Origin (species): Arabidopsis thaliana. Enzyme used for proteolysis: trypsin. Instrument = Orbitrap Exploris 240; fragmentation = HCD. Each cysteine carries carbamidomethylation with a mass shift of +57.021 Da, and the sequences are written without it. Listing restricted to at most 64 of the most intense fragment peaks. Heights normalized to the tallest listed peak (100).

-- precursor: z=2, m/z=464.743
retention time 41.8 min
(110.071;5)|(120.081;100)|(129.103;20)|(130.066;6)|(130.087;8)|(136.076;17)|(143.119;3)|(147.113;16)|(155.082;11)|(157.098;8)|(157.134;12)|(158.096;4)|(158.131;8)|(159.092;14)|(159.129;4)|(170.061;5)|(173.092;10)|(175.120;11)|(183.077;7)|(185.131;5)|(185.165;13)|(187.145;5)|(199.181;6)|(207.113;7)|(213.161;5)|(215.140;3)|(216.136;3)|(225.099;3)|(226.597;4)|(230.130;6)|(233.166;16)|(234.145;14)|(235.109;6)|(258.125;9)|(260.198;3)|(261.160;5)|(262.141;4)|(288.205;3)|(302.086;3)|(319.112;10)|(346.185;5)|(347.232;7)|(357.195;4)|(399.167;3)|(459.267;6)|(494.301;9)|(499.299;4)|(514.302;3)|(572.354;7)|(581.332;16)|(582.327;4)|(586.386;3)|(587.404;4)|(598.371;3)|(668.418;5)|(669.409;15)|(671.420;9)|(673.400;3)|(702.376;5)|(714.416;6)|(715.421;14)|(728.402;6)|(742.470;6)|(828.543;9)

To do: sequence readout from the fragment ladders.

The neutral mass of the precursor (m/z 464.743, 2+) is 927.471 Da.

Take water plus a proton (19.018) as the start and read the y series from the C-terminus:
y1 147.113: +128.095 = K
y2 234.145: +87.032 = S
y3 347.232: +113.087 = L/I
y4 494.301: +147.069 = F
y5 581.332: +87.031 = S
y6 728.402: +147.070 = F
MH+ minus the last y ion: 200.08 = a mass that would fit A + E

From these steps alone: (200.08 Da)FSFLSK. I and L are not distinguished.

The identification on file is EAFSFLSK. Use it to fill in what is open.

- EA: calculated 200.080, observed 200.08
The whole peptide comes to 927.470 Da, against 927.471 measured.

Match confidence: confident, 99%
Fragment assignments:
120.081: imm F
129.103: y1-H2O
130.087: y1-NH3
147.113: y1
173.092: a2
183.077: b2-H2O
216.136: y2-H2O
234.145: y2
347.232: y3
494.301: y4
581.332: y5
728.402: y6